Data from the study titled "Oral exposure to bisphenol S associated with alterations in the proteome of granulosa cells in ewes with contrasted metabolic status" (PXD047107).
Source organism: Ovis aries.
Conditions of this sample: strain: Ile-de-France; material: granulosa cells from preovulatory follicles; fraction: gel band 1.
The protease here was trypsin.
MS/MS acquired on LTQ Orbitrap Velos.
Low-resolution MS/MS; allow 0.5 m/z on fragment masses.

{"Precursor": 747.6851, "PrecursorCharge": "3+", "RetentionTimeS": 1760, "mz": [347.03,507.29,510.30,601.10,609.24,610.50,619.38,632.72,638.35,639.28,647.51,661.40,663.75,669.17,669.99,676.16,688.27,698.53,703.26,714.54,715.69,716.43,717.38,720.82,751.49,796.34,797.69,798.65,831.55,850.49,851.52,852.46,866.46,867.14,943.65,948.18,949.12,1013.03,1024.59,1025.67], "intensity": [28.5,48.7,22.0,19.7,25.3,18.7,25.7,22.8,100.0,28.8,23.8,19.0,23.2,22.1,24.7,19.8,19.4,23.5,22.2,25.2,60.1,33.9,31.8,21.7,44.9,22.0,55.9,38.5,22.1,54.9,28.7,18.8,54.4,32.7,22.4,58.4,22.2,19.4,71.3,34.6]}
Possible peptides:
* AFQYHGKEQQC[Propionamide]VIMGESSK (prob. 40%)
Interpreted peaks:
638.35 y_6
1024.59 y_9
948.18 y_16^2+
850.49 y_8
866.46 y_15^2+
507.29 y_5
751.49 y_7
1025.67 y_9 13C
639.28 y_6 13C
851.52 y_8 13C
619.38 a_5
609.24 b_10^2+
647.51 b_5
510.30 b_4